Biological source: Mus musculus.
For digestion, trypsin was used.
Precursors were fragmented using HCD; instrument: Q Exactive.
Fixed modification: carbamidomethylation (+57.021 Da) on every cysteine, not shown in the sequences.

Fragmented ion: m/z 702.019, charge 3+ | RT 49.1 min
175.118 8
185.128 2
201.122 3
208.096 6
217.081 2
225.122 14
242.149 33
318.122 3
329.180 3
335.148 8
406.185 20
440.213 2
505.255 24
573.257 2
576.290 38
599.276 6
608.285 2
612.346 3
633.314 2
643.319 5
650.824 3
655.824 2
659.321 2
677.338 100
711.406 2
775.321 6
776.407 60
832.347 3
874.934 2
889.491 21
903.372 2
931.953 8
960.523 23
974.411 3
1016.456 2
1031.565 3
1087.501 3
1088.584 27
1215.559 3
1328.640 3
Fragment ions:
* 175.118 = y1
* 185.128 = int. AL
* 201.122 = int. VT
* 217.081 = int. SE
* 225.122 = b2-NH3
* 242.149 = b2
* 318.122 = y2-NH3
* 329.180 = b3
* 335.148 = y2
* 406.185 = y3
* 440.213 = b4-H2O
* 505.255 = y4
* 576.290 = y5
* 599.276 = b12-H2O++
* 608.285 = b12++
* 655.824 = b13-H2O++
* 659.321 = y6-H2O
* 677.338 = y6
* 776.407 = y7
* 889.491 = y8
* 931.953 = y18++
* 960.523 = y9
* 1016.456 = b9
* 1031.565 = y10
* 1088.584 = y11
* 1215.559 = b12
* 1328.640 = b13
Ranked matches:
1. LQSEDGSGK(gg)GAALVTAVACR (99%)
Mods: a diglycine remnant of ubiquitin on K9
Elemental formula: C85H146N28O32S
Monoisotopic mass: 2103.0379 Da
Share of listed intensity explained: 91%
Source protein: Hexokinase-3 (Hk3, Q3TRM8)
Observed mass: 2103.035 Da
Peptide ends: one end was not made by the enzyme
Stretches of unproven order: L1-Q2, E4-K9